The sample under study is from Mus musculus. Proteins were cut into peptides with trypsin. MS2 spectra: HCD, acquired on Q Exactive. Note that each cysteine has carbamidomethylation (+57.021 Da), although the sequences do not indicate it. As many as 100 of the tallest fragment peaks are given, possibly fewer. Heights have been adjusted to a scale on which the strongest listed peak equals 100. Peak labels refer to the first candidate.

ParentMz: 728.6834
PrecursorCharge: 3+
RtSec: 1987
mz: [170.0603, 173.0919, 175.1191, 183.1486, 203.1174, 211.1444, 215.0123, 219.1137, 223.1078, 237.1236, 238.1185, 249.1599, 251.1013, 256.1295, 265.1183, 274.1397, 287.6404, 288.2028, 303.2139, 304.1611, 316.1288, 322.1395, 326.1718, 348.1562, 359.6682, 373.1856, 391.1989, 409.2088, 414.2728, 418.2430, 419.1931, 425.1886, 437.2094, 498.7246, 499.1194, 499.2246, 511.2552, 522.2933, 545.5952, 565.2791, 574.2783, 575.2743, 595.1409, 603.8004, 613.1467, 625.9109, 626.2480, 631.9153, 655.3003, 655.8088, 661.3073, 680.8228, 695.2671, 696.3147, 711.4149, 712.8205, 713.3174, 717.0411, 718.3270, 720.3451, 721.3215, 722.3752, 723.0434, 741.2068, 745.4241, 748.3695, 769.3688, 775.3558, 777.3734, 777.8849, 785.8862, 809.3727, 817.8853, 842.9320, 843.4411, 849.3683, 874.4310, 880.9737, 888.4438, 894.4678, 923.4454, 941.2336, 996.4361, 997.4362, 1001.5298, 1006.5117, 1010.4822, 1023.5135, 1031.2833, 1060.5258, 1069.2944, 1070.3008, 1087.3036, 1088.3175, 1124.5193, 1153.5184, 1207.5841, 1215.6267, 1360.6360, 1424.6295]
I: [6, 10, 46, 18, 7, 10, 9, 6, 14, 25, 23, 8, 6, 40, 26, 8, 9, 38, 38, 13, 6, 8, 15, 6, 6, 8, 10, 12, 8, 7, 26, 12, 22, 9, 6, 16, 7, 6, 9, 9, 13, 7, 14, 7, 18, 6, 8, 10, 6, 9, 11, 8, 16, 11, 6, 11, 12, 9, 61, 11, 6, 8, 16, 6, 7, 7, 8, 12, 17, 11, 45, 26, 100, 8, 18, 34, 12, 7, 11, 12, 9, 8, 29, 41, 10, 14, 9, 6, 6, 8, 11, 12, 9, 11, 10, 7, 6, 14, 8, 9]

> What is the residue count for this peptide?
19 residues in total.

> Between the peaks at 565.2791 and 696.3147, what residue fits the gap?
The observed gap, 131.0356, agrees with the residue mass of methionine (M), 131.0405.

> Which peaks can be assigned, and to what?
{"173.0919": "b2+", "175.1191": "y1+", "256.1295": "b3-H2O+", "274.1397": "b3+", "303.2139": "y2+", "326.1718": "int. PLD", "409.2088": "a4+", "418.2430": "y3+", "419.1931": "b4-H2O+", "437.2094": "b4+", "511.2552": "int. PLDNA", "565.2791": "y4+", "655.3003": "y11++", "680.8228": "y12-CH4SO++", "696.3147": "y5+", "712.8205": "y12++", "713.3174": "y12++ 13C", "769.3688": "y13++", "785.8862": "y14-CH4SO++", "809.3727": "y14-NH3++", "817.8853": "y14++", "874.4310": "y15++", "923.4454": "y7+", "1010.4822": "y8+", "1060.5258": "b10+", "1124.5193": "y9+", "1360.6360": "y12-CH4SO+", "1424.6295": "y12+"}

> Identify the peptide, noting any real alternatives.
ATTYIPLDNANSNLMM(+15.99)DKR
Confidence in the match: very likely
Other candidates: ATTYIPLDNANSNLM(+15.99)MDKR (long shot)
The doubt is over which residue is modified.

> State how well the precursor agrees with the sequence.
The calculated m/z comes out at 728.6856, for an error of -3.1 ppm.

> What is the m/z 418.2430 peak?
mz=418.2430; ion=y3+; description=the last 3 residues (DKR), charge 1+

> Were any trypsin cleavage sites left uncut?
Cleavage was missed after K18, for a total of 1.

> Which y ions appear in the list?
y1, y2, y3, y4, y5, y7, y8, y9, y11, y12, y13, y14 and y15.